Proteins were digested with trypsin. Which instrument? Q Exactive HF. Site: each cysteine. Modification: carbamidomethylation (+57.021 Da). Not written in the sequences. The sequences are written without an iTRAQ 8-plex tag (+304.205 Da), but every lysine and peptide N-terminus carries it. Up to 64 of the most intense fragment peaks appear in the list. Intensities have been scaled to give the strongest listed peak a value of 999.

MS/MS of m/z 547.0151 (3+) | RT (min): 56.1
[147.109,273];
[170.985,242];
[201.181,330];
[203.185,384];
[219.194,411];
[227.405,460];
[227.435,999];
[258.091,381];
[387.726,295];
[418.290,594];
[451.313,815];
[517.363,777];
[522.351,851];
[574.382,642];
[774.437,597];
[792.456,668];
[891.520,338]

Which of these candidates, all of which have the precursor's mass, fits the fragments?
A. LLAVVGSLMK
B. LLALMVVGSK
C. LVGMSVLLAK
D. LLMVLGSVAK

Option C, LVGMSVLLAK. Matched b and y fragment ions: 2 for A, 2 for B, 7 for C and 3 for D.

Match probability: 0.99
What each peak is: 451.313 (y1+), 522.351 (y2+), 418.290 (b1+), 517.363 (b2+), 574.382 (b3+), 792.456 (b5+), 891.520 (b6+), 774.437 (b5-H2O+)